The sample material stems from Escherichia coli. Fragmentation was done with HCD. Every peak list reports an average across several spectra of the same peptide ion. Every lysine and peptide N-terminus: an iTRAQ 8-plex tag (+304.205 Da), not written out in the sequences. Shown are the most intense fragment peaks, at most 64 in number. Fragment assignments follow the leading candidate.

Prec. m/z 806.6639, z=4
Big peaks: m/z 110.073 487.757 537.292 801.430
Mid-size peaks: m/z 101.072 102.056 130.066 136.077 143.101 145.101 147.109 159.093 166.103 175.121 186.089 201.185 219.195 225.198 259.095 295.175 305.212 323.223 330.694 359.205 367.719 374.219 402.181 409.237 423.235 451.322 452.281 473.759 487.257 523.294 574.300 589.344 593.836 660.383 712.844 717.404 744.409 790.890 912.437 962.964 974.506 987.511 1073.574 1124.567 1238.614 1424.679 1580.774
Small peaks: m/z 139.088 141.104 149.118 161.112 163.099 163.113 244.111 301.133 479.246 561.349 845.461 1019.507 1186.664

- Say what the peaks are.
  y(1)+ 175.121, y(3)+ 374.219, y(5)+ 574.300, y(7)+ 744.409, y(8)+ 801.430, y(9)+ 987.511, y(10)+ 1124.567, y(11)+ 1238.614, y(13)+ 1424.679, y(13)++ 712.844, y(15)+ 1580.774, y(15)++ 790.890, y(17)++ 912.437, y(18)++ 962.964, y(19)++ 1019.507, b(1)+ 452.281, b(2)+ 589.344, b(2)++ 295.175, b(3)+ 660.383, b(3)++ 330.694, b(4)+ 717.404, b(4)++ 359.205, b(5)+ 845.461, b(5)++ 423.235, b(6)+ 974.506, b(6)++ 487.757, b(7)+ 1073.574, b(7)++ 537.292, b(8)+ 1186.664, b(8)++ 593.836, b(6)-NH3++ 479.246, a(2)+ 561.349, internal GQ 186.089, internal GW 244.111, internal GWG 301.133, internal TGWG 402.181, imm(Q) 101.072, imm(E) 102.056, imm(H) 110.073, imm(W) 159.093, intact tag 305.212

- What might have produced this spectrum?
    FHAGQEVLLTGWGVGENHWGGLAEQAR	0.99

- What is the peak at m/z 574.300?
  m/z 574.300 represents y(5)+, namely the last 5 residues (AEQAR), charge 1+.